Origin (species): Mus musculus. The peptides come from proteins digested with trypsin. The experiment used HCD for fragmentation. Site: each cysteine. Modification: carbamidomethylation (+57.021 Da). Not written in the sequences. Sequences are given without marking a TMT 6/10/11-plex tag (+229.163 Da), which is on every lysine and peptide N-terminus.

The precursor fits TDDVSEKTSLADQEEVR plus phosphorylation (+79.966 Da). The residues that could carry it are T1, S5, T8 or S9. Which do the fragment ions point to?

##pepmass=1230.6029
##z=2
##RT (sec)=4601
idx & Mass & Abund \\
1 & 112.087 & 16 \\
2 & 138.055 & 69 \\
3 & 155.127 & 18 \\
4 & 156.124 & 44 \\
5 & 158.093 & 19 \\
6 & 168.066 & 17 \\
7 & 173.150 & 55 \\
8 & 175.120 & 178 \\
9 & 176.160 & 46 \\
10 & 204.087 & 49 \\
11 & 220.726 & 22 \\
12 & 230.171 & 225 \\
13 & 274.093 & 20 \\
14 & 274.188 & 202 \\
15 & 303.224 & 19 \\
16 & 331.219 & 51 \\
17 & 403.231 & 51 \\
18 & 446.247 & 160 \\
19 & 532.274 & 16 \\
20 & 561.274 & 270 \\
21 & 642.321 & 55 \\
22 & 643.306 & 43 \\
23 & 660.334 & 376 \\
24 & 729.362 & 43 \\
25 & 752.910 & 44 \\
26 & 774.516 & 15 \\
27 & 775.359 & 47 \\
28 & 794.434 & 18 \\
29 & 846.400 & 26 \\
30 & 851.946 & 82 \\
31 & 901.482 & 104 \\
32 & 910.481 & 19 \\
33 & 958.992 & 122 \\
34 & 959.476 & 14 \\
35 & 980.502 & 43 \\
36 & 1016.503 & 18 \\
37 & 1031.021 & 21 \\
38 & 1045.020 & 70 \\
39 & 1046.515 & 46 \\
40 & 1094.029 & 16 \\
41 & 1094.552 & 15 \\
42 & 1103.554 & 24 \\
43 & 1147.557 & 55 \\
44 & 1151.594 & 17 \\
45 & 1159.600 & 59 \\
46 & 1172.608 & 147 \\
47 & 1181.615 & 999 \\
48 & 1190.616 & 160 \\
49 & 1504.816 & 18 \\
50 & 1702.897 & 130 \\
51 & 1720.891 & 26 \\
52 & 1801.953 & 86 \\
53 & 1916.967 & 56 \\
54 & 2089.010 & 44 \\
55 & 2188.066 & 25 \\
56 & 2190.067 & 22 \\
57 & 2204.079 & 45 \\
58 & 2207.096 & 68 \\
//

The modification lies on S5, hence TDDVS(+79.97)EKTSLADQEEVR. The signal assigned to y11^2 at 752.910, y10 at 1147.557 and y11 at 1504.816 is compatible with S5 and not with T8. Localization to S5 is in line with b1 at 331.219, b2 at 446.247 and b3 at 561.274; localization to T1 is not. On the basis of y11^2 at 752.910, y9 at 1046.515 and y10 at 1147.557, the site that fits is S5, not S9.

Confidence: 99%
Peaks accounted for: [(1181.62, "parent-H3PO4^2"), (660.33, "b4"), (561.27, "b3"), (230.17, "whole tag"), (274.19, "y2"), (175.12, "y1"), (446.25, "b2"), (1702.90, "b12-H3PO4"), (958.99, "y15-H3PO4^2"), (901.48, "y14-H3PO4^2"), (1801.95, "y14-H3PO4"), (851.95, "b12-H3PO4^2"), (1045.02, "b15-H3PO4^2"), (1916.97, "y15-H3PO4"), (1147.56, "y10"), (403.23, "y3"), (331.22, "b1"), (775.36, "y6"), (1046.52, "y9"), (752.91, "y11^2"), (643.31, "y5-NH3"), (980.50, "b14-H3PO4^2"), (729.36, "b5-H3PO4"), (846.40, "y7"), (158.09, "y1-NH3"), (303.22, "a1"), (1504.82, "y11"), (794.43, "b11-H3PO4^2"), (1016.50, "y16-H3PO4^2"), (532.27, "y4"), (112.09, "imm(R-NH3)"), (1094.55, "b16-H3PO4^2"), (959.48, "y8")]